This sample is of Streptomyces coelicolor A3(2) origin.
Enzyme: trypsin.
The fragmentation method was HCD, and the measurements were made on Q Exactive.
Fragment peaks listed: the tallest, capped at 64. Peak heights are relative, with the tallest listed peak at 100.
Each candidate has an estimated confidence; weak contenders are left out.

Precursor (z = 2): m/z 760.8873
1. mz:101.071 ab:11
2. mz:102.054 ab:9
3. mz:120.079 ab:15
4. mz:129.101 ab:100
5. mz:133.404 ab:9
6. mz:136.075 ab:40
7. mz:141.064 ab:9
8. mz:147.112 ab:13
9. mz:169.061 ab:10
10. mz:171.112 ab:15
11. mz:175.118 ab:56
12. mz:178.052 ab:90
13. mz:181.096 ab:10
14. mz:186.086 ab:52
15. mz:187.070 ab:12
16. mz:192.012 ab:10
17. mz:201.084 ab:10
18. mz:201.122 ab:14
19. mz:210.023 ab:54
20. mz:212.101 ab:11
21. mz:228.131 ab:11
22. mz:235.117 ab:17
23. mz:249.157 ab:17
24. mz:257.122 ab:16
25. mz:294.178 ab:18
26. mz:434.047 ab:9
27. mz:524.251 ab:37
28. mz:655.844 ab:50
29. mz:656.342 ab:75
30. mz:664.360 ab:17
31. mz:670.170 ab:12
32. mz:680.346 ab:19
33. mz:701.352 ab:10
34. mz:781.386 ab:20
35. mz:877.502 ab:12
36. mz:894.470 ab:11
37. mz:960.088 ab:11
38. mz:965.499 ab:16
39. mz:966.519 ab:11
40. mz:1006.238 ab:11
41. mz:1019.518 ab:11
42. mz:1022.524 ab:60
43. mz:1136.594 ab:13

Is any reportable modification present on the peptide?
No.

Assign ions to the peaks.
175.118 (y1 +R) | 524.251 (y4 +PHD) | 680.346 (y6 +GV) | 781.386 (y7 +T) | 894.470 (y8 +L) | 965.499 (y9 +A) | 1022.524 (y10 +G) | 186.086 (b2 +AN) | 257.122 (b3 +A) | 169.061 (b2-NH3) | 102.054 (imm. E)

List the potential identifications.
  ANAELGALTGVPHDR, 99%